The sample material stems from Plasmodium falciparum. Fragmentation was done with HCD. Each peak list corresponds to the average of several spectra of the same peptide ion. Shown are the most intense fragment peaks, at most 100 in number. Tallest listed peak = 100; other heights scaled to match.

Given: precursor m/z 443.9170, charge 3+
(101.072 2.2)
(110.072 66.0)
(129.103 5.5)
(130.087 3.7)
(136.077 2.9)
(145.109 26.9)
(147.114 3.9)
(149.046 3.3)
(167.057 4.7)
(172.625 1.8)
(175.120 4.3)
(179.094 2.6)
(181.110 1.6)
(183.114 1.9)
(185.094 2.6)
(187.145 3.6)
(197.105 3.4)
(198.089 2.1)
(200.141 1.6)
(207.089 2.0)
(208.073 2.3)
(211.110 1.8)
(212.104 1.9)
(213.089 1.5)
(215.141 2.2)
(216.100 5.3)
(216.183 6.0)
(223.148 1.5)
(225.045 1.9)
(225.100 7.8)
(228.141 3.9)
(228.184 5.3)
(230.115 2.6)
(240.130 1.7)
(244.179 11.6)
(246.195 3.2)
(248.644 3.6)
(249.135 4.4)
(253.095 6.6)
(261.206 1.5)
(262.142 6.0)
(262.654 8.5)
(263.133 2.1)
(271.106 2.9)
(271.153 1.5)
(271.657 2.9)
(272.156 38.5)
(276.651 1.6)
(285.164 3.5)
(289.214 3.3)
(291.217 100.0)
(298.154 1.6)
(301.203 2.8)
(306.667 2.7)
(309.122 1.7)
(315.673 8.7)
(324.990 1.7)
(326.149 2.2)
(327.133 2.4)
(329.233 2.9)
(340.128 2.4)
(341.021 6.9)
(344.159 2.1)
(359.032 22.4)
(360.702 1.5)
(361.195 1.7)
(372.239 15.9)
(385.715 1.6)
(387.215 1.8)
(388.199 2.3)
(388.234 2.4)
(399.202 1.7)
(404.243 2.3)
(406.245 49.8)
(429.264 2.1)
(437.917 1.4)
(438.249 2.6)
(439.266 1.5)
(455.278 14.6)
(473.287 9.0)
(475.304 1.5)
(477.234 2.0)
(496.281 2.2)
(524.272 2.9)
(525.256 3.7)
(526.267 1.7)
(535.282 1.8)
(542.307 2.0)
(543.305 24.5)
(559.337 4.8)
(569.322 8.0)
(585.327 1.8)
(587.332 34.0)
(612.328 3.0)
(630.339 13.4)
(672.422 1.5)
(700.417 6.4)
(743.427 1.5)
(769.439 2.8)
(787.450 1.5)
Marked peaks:
immonium Q 101.07
immonium H 110.07
whole tag 145.11
int. SH-CO 197.11
int. TN-H2O 198.09
int. SH-H2O 207.09
int. QT-H2O 212.10
int. TN 216.10
a1 216.18
int. SH 225.10
int. QT 230.12
b1 244.18
int. HD 253.10
y3^2 272.16
y1 291.22
y4-H2O^2 306.67
y4^2 315.67
int. QTN-H2O 326.15
int. SHD 340.13
int. QTN 344.16
b2 372.24
y2-H2O 388.23
y2 406.25
p-H2O^3 437.92
p-NH3^3 438.25
b3-H2O 455.28
b3 473.29
y8-NH3^2 535.28
y3 543.31
a4 559.34
b4-H2O 569.32
b4 587.33
y4-H2O 612.33
y4 630.34
a5 672.42
b5 700.42
y5 743.43
b6-H2O 769.44
b6 787.45
Possible peptides: {"[iTRAQ4plex]-VQTNLSHDK[iTRAQ4plex]": "99%"}
Modifications: an iTRAQ 4-plex tag on the N-terminus and an iTRAQ 4-plex tag on K9
Calculated monoisotopic mass: 1328.7292 Da
Share of listed intensity explained: 73%
Backbone bonds with an ion: 8 of 8
Taxon: Plasmodium falciparum
Stretches of unproven order: none